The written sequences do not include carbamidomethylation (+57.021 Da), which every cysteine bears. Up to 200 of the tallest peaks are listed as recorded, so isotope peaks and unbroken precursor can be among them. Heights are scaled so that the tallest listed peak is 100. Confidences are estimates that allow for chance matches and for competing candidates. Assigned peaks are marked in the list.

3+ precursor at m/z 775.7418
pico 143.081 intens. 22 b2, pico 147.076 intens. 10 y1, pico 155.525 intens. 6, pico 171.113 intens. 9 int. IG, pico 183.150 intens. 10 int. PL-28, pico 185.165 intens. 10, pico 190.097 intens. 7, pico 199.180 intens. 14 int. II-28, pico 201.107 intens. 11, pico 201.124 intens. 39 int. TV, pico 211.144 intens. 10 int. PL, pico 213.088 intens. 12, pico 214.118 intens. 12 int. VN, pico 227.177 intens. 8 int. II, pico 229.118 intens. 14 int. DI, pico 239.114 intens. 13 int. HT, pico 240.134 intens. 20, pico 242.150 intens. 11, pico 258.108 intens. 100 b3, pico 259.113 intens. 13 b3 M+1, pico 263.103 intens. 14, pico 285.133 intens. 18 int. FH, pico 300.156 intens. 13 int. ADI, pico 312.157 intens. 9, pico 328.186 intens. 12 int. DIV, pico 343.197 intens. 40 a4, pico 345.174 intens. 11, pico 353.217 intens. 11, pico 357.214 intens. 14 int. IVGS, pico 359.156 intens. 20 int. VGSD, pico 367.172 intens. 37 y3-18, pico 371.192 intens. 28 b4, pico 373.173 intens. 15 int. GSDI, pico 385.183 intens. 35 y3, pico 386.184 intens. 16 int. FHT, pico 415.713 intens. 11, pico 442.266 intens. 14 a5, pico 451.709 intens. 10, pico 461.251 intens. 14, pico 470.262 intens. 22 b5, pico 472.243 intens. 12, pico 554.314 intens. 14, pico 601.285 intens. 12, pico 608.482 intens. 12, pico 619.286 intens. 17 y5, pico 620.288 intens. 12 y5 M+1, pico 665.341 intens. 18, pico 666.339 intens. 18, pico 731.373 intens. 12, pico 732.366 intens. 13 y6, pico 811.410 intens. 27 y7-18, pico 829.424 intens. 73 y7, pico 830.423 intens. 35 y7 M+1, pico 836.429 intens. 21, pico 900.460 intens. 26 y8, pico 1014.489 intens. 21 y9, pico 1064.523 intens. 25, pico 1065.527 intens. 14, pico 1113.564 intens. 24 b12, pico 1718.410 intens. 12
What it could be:
  AADIVGSDIIGTVVNAPLSFHTQ	99%
Mass error: +1.0 ppm; Share of listed intensity explained: 71%; Backbone bonds with an ion: 12 of 22; Organism: Madurella mycetomatis; Peptide ends: one end was not made by the enzyme; Order taken from the database: G6-T12, S19-F20, H21-T22

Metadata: Species: Madurella mycetomatis. Sample conditions: strain: MM55; material: mycelia; treatment: iron limitation; time: 7 days; medium: iron-deplete yeast nitrogen base with glucose and glutamine, pH 6.5; extract: SDS lysate, FASP tryptic digest. Peptides were generated by digestion with trypsin. Spectra were recorded on Q Exactive using HCD fragmentation.